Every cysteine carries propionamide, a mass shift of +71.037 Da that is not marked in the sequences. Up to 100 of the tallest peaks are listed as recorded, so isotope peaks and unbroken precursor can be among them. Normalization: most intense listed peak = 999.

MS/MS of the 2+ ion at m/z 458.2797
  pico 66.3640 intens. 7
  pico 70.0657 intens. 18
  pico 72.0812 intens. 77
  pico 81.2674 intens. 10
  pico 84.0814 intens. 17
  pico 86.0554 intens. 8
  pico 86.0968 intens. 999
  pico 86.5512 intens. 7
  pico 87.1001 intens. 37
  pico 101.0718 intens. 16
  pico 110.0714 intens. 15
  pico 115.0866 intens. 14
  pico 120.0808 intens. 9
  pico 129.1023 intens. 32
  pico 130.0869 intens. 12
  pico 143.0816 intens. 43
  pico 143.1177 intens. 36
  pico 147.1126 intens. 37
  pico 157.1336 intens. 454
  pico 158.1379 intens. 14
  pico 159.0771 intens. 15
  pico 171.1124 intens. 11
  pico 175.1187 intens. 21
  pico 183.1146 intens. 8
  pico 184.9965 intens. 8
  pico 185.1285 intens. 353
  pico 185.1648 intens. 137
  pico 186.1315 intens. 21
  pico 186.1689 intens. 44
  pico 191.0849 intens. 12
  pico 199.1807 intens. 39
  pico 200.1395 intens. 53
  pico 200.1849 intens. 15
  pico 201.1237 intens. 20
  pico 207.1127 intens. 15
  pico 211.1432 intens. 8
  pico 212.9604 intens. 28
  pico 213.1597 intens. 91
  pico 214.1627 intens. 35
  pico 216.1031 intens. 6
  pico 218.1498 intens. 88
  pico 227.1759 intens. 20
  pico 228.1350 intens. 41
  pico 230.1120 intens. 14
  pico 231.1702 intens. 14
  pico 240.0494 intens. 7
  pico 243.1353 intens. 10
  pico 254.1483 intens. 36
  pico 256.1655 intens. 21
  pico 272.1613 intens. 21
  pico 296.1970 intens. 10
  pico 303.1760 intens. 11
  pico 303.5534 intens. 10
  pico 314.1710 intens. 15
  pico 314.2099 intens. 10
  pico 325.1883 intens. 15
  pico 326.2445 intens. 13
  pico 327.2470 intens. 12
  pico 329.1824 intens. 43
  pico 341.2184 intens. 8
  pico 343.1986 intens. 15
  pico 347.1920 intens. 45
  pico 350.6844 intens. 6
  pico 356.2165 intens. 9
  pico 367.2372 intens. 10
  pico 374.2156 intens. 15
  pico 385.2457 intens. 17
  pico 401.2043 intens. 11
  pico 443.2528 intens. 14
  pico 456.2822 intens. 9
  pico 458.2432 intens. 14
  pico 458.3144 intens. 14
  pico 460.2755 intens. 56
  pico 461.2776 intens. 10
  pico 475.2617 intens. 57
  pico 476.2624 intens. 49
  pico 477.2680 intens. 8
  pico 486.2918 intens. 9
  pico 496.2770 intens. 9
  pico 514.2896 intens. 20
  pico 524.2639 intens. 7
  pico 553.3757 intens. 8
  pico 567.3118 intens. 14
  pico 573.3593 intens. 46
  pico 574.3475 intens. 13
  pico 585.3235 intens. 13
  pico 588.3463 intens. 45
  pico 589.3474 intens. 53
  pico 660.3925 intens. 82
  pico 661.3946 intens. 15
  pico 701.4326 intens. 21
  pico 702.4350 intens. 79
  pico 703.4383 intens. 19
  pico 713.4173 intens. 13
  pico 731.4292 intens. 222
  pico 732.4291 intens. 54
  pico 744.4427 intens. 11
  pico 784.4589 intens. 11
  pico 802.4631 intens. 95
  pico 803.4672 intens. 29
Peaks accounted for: 147.11 y1, 218.15 y2, 347.19 y3, 460.28 y4, 573.36 y5, 660.39 y6, 731.43 y7, 802.46 y8, 185.13 b2, 256.17 b3, 343.20 b4, 456.28 b5, 129.10 y1-H2O, 130.09 y1-NH3, 200.14 y2-H2O, 201.12 y2-NH3, 329.18 y3-H2O, 443.25 y4-NH3, 713.42 y7-H2O, 784.46 y8-H2O, 325.19 b4-H2O, 157.13 a2, 115.09 int(AA-CO), 143.08 int(AA), 159.08 int(AS), 199.18 int(LL-CO), 227.18 int(LL), 230.11 int(AAS), 243.14 int(LE), 254.15 int(ASL-H2O), 272.16 int(ASL), 296.20 int(SLL-H2O), 314.17 int(LEA), 314.21 int(SLL), 356.22 int(LLE), 385.25 int(ASLL), 84.08 imm. K-NH3, 86.10 imm. L/I, 87.10 imm. L/I+i, 158.14 a2+i, 186.13 b2+i, 461.28 y4+i, 661.39 y6+i, 732.43 y7+i, 803.47 y8+i
Proposed peptide: LAASLLEAK
Posterior probability: 99%
Could also be: nothing close
Mods: none
Calculated monoisotopic mass: 914.5437 Da
Precursor error: +1.3 ppm
Matched intensity: 72%
Bonds covered: 8 of 8
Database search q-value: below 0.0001
Neutral mass: 914.545 Da

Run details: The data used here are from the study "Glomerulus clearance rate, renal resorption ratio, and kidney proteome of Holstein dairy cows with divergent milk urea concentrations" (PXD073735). The sample was prepared from Bos taurus. Sample conditions: strain: German Holstein; material: kidney cortex and medulla; medium: total mixed ration, 15% crude protein. Proteolysis: trypsin. The mass spectrometer was Q Exactive HF.